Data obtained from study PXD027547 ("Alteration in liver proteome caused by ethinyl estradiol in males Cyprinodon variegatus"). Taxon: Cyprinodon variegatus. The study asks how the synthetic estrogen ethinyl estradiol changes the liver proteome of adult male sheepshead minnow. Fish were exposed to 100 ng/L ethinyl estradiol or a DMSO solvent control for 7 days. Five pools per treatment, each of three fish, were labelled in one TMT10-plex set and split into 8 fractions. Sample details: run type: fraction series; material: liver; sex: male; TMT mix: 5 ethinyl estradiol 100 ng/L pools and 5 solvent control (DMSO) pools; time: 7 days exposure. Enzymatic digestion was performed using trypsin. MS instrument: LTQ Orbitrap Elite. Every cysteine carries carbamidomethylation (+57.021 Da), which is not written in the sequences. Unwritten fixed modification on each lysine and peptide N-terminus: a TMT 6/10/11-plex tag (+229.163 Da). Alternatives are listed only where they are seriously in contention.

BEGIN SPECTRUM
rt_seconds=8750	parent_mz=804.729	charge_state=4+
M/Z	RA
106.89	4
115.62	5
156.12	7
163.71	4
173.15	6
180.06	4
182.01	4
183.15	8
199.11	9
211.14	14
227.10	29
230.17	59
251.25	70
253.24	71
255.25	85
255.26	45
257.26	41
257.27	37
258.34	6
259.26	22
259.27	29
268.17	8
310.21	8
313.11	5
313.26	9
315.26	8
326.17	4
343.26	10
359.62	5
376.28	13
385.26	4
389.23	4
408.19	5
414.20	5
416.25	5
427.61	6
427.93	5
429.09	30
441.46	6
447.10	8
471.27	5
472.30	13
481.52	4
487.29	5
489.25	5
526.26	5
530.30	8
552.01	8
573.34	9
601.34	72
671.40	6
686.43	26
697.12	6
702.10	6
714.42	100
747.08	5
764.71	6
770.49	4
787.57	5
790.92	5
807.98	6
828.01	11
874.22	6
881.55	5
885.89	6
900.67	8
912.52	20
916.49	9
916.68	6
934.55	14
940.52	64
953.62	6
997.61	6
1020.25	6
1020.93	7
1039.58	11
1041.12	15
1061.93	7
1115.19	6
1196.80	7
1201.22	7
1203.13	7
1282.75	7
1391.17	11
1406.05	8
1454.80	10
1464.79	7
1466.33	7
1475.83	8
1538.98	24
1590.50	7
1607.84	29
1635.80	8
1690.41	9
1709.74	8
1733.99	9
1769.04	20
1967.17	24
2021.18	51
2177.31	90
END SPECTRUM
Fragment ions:
y1	376.28
y4	953.62
y7	1538.98
y8^3	552.01
y9	1769.04
y10^2	934.55
y11	1967.17
y13	2177.31
b1	343.26
b2	472.30
b3	601.34
b4	714.42
b6	940.52
b7	1039.58
a1	315.26
a3	573.34
a4	686.43
a6	912.52
int(VPL)	310.21
int(PEV)	326.17
whole tag	230.17
Top candidate: IEEIPEVPLVVDDKVEGYKK [99%]
PTMs: only the fixed ones | Calculated monoisotopic mass: 3214.8876 Da | Intensity explained: 38% | Bonds covered: 13 of 19 | Residues the ladder does not order: P5-E6, P8-L9, K14-E16, G17-K19